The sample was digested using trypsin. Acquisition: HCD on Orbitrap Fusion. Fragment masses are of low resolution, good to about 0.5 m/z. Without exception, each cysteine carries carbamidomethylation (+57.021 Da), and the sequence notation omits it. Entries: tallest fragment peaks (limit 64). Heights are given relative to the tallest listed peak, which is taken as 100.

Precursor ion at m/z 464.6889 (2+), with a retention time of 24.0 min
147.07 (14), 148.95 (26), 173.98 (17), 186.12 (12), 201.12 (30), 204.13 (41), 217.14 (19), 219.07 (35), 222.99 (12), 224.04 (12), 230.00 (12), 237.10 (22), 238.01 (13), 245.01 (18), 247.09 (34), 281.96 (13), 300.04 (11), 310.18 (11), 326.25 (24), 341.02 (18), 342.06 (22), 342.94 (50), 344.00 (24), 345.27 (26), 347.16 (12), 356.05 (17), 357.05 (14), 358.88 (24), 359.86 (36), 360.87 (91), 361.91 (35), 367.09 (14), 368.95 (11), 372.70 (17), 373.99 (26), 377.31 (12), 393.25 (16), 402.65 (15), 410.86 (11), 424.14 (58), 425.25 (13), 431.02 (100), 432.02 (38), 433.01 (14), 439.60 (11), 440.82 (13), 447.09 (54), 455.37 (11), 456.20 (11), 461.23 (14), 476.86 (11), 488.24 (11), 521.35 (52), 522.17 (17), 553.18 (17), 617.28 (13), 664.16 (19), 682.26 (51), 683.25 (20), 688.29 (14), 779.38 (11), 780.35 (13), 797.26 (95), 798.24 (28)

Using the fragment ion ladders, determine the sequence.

The precursor sits at m/z 464.6889 with charge 2+, so the neutral mass is 927.363 Da.

The y ladder begins at 19.018 (water plus a proton) and is read from the C-terminus:
y1 147.07: +128.05 = K/Q
y2 204.13: +57.06 = G
y3 367.09: +162.96 = Y
y4 424.14: +57.05 = G
y5 553.18: +129.04 = E
y6 682.26: +129.08 = E
y7 797.26: +115.00 = D
How far from the last y ion to MH+? 131.11 = M

MDEEGYGK is the matched peptide, and its calculated mass is 927.364 Da. Telling K from Q takes more than these masses.

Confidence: 0.99
Labelled peaks:
y1+	147.07
y2+	204.13
y3+	367.09
y4+	424.14
y5+	553.18
y6+	682.26
y7+	797.26
b2+	247.09
y2-H2O+	186.12
a2+	219.07
y4+ M+1	425.25
y6+ M+1	683.25
y7+ M+1	798.24